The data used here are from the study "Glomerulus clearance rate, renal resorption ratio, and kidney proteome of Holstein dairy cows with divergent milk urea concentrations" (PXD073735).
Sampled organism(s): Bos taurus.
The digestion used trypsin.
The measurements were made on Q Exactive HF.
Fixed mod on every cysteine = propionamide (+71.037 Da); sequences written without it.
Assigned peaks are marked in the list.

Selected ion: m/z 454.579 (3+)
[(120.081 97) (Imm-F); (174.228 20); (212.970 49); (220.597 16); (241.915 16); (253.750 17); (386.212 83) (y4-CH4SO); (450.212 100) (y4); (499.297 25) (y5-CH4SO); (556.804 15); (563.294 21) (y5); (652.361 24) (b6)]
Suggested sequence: LPIQEAFLGAM[Oxidation]R [90%]
Modifications: oxidation on M11
Formula: C61H100N16O17S
Calculated monoisotopic mass: 1360.7173 Da
Intensity explained: 72%
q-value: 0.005
Taxon: Bos taurus
Residues whose order the peaks leave open: L1-A6, G9-R12